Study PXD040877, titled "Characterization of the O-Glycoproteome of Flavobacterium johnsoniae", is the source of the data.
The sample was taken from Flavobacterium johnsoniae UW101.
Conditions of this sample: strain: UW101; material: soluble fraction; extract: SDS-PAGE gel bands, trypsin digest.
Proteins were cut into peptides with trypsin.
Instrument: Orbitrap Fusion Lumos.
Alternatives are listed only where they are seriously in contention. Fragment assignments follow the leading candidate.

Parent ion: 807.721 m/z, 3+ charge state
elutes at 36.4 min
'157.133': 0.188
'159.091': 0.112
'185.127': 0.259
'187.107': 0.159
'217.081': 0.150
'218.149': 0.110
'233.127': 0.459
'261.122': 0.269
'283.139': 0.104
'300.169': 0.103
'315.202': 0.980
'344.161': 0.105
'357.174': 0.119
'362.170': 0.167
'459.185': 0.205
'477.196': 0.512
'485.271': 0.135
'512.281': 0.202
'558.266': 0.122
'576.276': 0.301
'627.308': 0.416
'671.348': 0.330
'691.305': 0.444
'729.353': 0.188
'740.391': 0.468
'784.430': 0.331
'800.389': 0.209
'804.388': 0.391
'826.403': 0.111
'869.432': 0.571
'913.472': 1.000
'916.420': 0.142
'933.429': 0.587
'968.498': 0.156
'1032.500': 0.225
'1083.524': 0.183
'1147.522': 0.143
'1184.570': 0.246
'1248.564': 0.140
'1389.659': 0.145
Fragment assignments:
y2 +AK 218.15
y3 +P 315.20
y5 +NM[+15.9949] 576.28
y6 +D 691.31
y7 +I 804.39
y8 +E 933.43
y9 +V 1032.50
y10 +D 1147.52
y11 +T 1248.56
b2 +LA 185.13
b4 +GD 357.17
b5 +K 485.27
b6 +W 671.35
b7 +L 784.43
b8 +E 913.47
b12 1389.66
y5-CH4SO 512.28
y6-CH4SO 627.31
y7-CH4SO 740.39
y8-CH4SO 869.43
y9-CH4SO 968.50
y10-CH4SO 1083.52
y11-CH4SO 1184.57
b14-H2O 2+ 800.39
a2 157.13
int TD 217.08
int PY-CO 233.13
int PY 261.12
int WL 300.17
int PYT-H2O 344.16
int PYT 362.17
int PYTD 477.20
imm W 159.09
Candidate: LAGDKWLEPYTDVEIDNM[+15.9949]PAK
Confidence: firm
Mods: oxidation on M18; Share of listed intensity explained: 91%; Bond coverage: 15 of 20; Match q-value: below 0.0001; Measured neutral mass: 2420.141 Da; Residues the ladder does not order: L1-A2, G3-D4, P9-Y10, N17-M18, A20-K21